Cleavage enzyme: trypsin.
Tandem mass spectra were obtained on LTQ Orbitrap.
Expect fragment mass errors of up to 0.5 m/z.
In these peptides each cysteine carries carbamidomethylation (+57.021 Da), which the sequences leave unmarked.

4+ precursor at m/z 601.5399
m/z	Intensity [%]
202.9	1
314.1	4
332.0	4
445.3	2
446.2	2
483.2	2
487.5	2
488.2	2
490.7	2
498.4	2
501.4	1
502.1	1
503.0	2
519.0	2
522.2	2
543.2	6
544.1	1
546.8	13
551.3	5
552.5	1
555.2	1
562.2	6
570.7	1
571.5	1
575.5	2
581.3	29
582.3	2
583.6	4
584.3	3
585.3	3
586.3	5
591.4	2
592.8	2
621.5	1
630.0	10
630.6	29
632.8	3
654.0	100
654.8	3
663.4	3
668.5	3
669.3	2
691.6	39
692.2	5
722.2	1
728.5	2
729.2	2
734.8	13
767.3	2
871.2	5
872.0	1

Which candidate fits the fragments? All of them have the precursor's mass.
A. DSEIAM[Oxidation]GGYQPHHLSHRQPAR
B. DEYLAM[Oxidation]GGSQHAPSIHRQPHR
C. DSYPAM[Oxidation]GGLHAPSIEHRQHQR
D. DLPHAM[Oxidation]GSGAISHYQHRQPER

DSEIAM[Oxidation]GGYQPHHLSHRQPAR, labeled A.

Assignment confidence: 0.99
Explained peaks:
551.3  y9^2
668.5  y11^2 +PH
871.2  y15^2
581.3  y15^3
630.0  y16^3 +M[Oxidation]
654.0  y17^3 +A
691.6  y18^3 +I
734.8  y19^3 +E
332.0  b3 +DSE
663.4  b6 +IAM[Oxidation]